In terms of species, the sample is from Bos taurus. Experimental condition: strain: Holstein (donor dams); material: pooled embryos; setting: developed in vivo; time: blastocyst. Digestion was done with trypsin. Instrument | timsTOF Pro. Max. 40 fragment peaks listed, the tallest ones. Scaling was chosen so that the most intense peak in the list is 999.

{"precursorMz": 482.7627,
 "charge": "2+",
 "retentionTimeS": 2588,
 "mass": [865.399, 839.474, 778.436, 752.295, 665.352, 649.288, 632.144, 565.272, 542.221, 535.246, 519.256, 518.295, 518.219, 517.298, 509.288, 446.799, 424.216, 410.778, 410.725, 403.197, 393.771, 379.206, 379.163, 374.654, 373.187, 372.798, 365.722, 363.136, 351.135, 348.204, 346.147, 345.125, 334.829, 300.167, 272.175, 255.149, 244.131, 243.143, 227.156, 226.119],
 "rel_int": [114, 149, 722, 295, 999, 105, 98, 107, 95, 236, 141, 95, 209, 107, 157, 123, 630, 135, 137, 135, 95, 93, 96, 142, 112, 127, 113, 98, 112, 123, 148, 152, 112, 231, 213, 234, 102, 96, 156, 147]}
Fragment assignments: 424.216 y3; 665.352 y5; 778.436 y6; 300.167 b2; 243.143 y2-H2O; 244.131 y2-NH3; 535.246 y4-NH3; 272.175 a2; 518.295 int. IIQY; 519.256 int. IQYN
Best hit: WIIQYNK - probable, 85%
Molecular formula: C47H69N11O11; Mass error: -7.2 ppm; Share of listed intensity explained: 46%; Cleavages seen: 3 of 6; Source protein: C-1-tetrahydrofolate synthase, cytoplasmic (MTHFD1, A4FUD0); Taxon: Bos taurus; Order not shown by the fragments: I3-Q4, Y5-K7